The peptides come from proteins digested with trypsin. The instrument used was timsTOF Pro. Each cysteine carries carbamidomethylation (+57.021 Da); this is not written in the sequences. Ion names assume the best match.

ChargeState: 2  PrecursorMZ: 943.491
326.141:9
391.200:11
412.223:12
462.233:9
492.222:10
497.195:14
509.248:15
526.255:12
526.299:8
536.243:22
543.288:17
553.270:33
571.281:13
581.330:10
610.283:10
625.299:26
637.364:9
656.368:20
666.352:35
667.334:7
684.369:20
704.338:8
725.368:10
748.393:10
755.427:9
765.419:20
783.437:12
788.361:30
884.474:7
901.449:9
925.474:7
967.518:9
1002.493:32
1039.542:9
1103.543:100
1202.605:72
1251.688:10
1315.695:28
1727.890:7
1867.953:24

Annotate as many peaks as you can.
391.200 y3, 462.233 y4, 625.299 y5, 788.361 y6, 901.449 y7, 1002.493 y8, 1103.543 y9, 1202.605 y10, 1315.695 y11, 1727.890 y16, 571.281 b7, 684.369 b8, 783.437 b9, 884.474 b10, 1039.542 y9-64, 1251.688 y11-64, 326.141 b4-18, 553.270 b7-18, 666.352 b8-18, 667.334 b8-17, 765.419 b9-18, 967.518 b11-18, 543.288 a7, 656.368 a8

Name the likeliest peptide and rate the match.
GTGQGGLLVTTLYYAM[Oxidation]PK
Certainty: very strong, 99%
Could also be: none

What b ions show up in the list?
b7, b8, b9 and b10.

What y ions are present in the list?
y3, y4, y5, y6, y7, y8, y9, y10, y11 and y16.

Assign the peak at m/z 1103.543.
m/z 1103.543 is due to y9, that is, the last 9 residues (TTLYYAMPK), charge 1+.